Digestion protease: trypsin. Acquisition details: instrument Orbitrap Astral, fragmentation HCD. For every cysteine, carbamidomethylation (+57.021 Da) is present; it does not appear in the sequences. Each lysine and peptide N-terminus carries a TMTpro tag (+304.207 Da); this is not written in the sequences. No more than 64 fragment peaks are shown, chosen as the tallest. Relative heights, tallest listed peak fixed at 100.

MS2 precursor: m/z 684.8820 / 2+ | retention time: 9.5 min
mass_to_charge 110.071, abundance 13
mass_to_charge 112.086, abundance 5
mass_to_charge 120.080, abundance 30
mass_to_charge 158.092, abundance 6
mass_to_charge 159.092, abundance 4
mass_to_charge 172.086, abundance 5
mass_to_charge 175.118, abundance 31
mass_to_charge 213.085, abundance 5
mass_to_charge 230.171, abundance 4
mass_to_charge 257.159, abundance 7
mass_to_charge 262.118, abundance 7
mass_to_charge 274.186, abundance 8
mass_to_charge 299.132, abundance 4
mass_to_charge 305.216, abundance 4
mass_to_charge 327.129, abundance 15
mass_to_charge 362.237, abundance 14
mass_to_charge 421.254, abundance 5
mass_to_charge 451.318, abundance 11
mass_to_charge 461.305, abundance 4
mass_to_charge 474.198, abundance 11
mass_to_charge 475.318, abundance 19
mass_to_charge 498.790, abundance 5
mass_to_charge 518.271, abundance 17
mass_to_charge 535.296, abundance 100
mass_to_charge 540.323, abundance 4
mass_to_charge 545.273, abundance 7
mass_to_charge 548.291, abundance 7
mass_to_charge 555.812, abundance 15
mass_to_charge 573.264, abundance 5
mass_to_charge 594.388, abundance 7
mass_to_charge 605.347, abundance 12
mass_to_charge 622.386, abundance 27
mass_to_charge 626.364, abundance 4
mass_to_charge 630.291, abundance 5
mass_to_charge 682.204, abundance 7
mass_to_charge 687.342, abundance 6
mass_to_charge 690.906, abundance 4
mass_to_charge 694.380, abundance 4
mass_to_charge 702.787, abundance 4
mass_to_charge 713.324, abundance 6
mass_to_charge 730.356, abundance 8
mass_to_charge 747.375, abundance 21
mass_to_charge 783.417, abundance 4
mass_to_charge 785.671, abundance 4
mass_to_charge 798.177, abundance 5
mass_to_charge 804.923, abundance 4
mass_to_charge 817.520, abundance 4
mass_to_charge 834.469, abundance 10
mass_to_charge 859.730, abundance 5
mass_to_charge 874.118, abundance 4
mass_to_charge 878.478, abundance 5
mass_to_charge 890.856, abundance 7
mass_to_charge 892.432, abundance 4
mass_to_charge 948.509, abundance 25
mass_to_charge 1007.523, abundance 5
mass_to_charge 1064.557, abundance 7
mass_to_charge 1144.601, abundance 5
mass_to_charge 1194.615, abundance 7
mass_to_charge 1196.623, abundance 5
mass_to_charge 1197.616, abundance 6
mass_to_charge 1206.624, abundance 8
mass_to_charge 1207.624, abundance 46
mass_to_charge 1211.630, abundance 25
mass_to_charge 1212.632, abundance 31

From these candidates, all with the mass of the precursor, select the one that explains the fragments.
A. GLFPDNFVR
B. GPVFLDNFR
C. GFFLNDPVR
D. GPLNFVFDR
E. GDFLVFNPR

GLFPDNFVR, choice A.

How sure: very high
Peak assignments:
175.118,y1
274.186,y2
421.254,y3
535.296,y4
747.375,y6
1007.523,y8
362.237,b1
475.318,b2
622.386,b3
834.469,b5
948.509,b6
158.092,y1-NH3
257.159,y2-NH3
518.271,y4-NH3
730.356,y6-NH3
594.388,a3
213.085,int PD
262.118,int NF
327.129,int PDN
474.198,int FPDN
573.264,int PDNFV
112.086,imm. R-NH3
120.080,imm. F
305.216,tag ion